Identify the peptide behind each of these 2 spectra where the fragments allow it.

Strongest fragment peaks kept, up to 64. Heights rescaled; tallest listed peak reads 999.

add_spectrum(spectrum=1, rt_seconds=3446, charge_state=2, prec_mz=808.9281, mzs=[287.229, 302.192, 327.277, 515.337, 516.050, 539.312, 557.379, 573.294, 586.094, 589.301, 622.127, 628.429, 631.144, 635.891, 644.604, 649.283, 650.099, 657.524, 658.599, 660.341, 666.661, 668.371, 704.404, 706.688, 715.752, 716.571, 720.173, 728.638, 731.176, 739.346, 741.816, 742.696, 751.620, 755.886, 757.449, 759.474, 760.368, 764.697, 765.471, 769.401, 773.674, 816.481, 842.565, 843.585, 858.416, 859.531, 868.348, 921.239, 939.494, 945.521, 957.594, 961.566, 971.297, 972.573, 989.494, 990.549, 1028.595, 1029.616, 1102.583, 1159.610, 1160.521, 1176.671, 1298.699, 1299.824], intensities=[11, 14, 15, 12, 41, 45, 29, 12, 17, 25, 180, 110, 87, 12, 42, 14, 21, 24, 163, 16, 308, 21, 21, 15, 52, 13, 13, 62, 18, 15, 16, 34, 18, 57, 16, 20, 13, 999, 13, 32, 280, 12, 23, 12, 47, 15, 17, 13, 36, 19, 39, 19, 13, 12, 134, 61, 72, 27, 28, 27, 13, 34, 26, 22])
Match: VGEFRAVTELGRPDA
P(correct): 0.90
Matched intensity: 11% | Residues whose order the peaks leave open: V1-R5, T8-E9, R12-A15
What each peak is:
| m/z | ion |
|---|---|
| 989.49 | b(9) |
| 755.89 | b(14)-NH3^2 |
| 858.42 | y(8) |
| 939.49 | y(9)-H2O |
| 1102.58 | b(10) |
| 1159.61 | b(11) |
| 1298.70 | b(12)-NH3 |
| 589.30 | b(5) |
| 660.34 | b(6) |
| 739.35 | y(7)-H2O |

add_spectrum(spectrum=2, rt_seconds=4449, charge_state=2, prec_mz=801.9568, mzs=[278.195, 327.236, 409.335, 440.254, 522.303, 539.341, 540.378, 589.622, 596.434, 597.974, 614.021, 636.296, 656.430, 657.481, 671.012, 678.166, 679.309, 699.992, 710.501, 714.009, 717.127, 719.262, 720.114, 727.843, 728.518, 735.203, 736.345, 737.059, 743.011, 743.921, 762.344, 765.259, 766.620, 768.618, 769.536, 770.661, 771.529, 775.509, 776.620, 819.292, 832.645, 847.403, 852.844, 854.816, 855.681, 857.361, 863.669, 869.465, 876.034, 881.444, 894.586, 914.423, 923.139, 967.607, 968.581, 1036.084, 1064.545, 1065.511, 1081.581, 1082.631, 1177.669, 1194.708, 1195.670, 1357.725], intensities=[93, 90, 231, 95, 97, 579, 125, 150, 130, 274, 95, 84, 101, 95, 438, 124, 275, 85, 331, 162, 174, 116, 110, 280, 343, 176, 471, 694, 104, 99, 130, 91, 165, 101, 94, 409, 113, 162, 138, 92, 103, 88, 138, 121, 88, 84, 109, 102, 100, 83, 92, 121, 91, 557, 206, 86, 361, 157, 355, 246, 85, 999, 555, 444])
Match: VARIVGNSGLNIYNL
P(correct): 0.75
What each peak is:
| m/z | ion |
|---|---|
| 1194.71 | b(12) |
| 967.61 | b(10) |
| 1357.73 | b(13) |
| 1064.55 | y(10) |
| 1081.58 | b(11) |
| 743.92 | y(14)-NH3^2 |
| 522.30 | y(4) |
| 1177.67 | b(12)-NH3 |

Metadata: Sampled organism(s): Homo sapiens. HLA class I (W6/32) and class II (Tü39, L243) peptide complexes immunoaffinity purified from tissue; peptides analysed by reversed-phase nanoLC-MS/MS on LTQ Orbitrap, five technical replicates per sample; Proteome Discoverer search, unspecific cleavage, 5% FDR. Experimental condition: material: tumor tissue; clinical group: clear cell renal cell carcinoma. These peptides were analyzed without prior protease digestion. Setup: LTQ Orbitrap, CID.